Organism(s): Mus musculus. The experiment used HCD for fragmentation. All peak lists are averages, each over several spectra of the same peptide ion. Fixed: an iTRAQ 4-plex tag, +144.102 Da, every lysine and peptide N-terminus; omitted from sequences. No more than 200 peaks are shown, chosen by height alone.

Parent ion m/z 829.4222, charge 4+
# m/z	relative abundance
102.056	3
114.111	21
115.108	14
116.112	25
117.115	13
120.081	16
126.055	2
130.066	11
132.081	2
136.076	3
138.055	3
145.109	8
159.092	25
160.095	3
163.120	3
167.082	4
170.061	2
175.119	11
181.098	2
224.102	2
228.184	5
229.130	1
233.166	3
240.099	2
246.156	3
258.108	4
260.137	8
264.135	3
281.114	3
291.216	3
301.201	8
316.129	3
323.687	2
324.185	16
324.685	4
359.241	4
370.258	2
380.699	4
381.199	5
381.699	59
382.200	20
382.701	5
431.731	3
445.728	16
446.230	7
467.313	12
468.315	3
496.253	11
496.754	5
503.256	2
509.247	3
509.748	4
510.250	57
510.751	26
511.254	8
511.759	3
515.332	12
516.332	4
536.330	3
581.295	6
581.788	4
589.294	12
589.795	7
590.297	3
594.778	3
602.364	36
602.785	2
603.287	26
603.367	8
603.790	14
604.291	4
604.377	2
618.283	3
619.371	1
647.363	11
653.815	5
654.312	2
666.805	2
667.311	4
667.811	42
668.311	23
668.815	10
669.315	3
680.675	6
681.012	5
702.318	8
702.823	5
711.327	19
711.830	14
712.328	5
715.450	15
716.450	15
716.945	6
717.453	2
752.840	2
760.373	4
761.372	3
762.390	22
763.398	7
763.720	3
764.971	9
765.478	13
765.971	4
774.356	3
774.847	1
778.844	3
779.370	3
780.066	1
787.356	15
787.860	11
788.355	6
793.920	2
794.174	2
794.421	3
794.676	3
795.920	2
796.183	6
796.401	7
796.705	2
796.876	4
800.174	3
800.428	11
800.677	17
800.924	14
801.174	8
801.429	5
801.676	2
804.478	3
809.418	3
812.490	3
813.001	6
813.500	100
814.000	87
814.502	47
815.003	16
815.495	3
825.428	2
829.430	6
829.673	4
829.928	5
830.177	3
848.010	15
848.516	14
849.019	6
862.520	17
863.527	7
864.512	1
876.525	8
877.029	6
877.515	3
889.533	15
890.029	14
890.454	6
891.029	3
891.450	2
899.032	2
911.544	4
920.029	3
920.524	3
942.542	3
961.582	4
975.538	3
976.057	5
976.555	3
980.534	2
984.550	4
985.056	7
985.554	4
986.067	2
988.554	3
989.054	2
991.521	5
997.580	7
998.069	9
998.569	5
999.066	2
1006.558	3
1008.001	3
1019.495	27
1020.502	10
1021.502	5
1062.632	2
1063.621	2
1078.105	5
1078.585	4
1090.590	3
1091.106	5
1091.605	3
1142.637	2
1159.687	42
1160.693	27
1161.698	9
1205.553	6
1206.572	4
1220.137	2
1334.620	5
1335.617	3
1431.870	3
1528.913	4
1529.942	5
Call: DKDDQEWESTS[Phospho]PPKPTVFISGVIAR (prob. 95%)
Molecular formula: C136[13C]9H229N35[15N]3O48P
Theoretical neutral mass: 3313.6597 Da
Cleavages seen: 20 of 24
From protein: Death-associated protein 1 (Dap, Q91XC8)
Taxon: Mus musculus
Annotated peaks:
102.06,imm E
114.11,reporter ion
115.11,reporter ion
116.11,reporter ion
117.12,reporter ion
120.08,imm F
145.11,tag ion
159.09,imm W
160.10,imm W iso1
175.12,y1
229.13,y2-17
240.10,internal QE-18
246.16,y2
258.11,internal QE
260.14,b1
316.13,internal EW
324.19,b3^2
324.69,b3^2 iso1
359.24,y3
370.26,internal PK
381.70,b4^2
382.20,b4^2 iso1
382.70,b4^2 iso2
445.73,b5^2
446.23,b5^2 iso1
467.31,internal PPK
468.32,internal PPK iso1
503.26,internal KDD
510.25,b6^2
510.75,b6^2 iso1
511.25,b6^2 iso2
511.76,b6^2 iso3
515.33,y5
516.33,y5 iso1
594.78,b7-17^2
602.36,y6
603.29,b7^2
603.37,y6 iso1
603.79,b7^2 iso1
604.29,b7^2 iso2
604.38,y6 iso2
619.37,a3
647.36,b3
667.81,b8^2
668.31,b8^2 iso1
668.82,b8^2 iso2
669.32,b8^2 iso3
702.32,b9-18^2
702.82,b9-18^2 iso1
711.33,b9^2
711.83,b9^2 iso1
712.33,b9^2 iso2
715.45,y7
752.84,b10-18^2
762.39,b4
763.40,b4 iso1
764.97,y13^2
765.48,y13^2 iso1
765.97,y13^2 iso2
813.50,y14^2
814.00,y14^2 iso1
814.50,internal PKPTVF
815.50,internal PKPTVF iso1
829.43,parent^4
829.67,parent^4 iso1
829.93,parent^4 iso2
830.18,parent^4 iso3
848.01,y15-98^2
848.52,y15-98^2 iso1
849.02,y15-98^2 iso2
862.52,y8
863.53,y8 iso1
890.45,b5
891.45,b5 iso1
961.58,y9
1019.50,b6
1020.50,b6 iso1
1021.50,b6 iso2
1062.63,y10
1063.62,y10 iso1
1159.69,y11
1160.69,y11 iso1
1161.70,y11 iso2
1334.62,b8
1335.62,b8 iso1